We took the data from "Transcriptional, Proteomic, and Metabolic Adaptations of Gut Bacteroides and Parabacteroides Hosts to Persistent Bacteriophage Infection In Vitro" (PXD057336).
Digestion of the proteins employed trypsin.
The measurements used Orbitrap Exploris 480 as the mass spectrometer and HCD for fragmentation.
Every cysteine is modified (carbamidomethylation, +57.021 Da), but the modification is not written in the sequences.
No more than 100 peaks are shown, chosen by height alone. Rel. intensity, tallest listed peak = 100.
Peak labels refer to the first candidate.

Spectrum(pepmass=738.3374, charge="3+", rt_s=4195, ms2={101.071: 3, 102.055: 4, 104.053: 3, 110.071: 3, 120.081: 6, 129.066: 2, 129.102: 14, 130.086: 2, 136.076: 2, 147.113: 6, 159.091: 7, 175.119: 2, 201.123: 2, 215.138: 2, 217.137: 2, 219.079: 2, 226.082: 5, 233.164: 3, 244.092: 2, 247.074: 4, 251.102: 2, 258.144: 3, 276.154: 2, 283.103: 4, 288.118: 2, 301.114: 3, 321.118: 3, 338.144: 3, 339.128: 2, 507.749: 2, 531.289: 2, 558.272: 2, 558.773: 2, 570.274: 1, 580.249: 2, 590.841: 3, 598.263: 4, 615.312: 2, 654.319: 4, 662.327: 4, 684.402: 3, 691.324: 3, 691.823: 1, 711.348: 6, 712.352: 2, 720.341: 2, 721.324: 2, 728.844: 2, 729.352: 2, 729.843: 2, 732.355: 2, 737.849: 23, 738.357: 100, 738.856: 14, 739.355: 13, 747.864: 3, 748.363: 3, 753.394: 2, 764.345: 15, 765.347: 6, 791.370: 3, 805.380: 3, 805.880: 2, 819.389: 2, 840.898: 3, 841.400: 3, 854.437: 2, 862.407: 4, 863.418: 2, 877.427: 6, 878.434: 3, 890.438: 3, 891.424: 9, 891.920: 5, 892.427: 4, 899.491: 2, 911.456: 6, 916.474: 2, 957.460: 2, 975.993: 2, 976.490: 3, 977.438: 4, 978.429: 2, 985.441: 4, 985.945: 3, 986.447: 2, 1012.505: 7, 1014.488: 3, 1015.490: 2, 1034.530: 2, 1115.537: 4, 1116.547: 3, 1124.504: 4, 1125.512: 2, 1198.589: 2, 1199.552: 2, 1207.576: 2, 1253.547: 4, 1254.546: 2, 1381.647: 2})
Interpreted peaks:
| m/z | ion |
|---|---|
| 147.113 | y1 |
| 531.289 | y4 |
| 662.327 | y5 |
| 791.370 | y6 |
| 862.407 | y7 |
| 977.438 | y8 |
| 1124.504 | y9 |
| 1253.547 | y10 |
| 1381.647 | y11 |
| 691.324 | y11++ |
| 747.864 | y12++ |
| 805.380 | y13++ |
| 840.898 | y14++ |
| 891.424 | y15++ |
| 985.441 | y17++ |
| 244.092 | b2 |
| 301.114 | b3 |
| 129.102 | y1-H2O |
| 130.086 | y1-NH3 |
| 258.144 | y2-NH3 |
| 226.082 | b2-H2O |
| 283.103 | b3-H2O |
| 102.055 | a1 |
| 288.118 | internal TAD |
| 101.071 | Imm-Q |
| 104.053 | Imm-M |
| 120.081 | Imm-F |
| 691.823 | y11++ 13C |
| 748.363 | y12++ 13C |
| 805.880 | y13++ 13C |
| 841.400 | y14++ 13C |
| 863.418 | y7 13C |
| 891.920 | y15++ 13C |
| 892.427 | y15++ 13C2 |
| 985.945 | y17++ 13C |
| 986.447 | y17++ 13C2 |
| 1125.512 | y9 13C |
| 1254.546 | y10 13C |
Match: ENGMTADIKEFDAEMQQQK, 90%
PTMs: none
Formula: C91H145N25O35S2
Calculated mass: 2211.9776 Da
Mass error: +5.8 ppm
Measured neutral mass: 2211.990 Da
Order not shown by the fragments: E1-N2
Likely also present: DMITHIPFDEEK (2+, m/z 737.85): b2 247.074, y2 276.154, b5 598.263, b6 711.348, y6 764.345, y7 877.427, y8 1014.488, y9 1115.537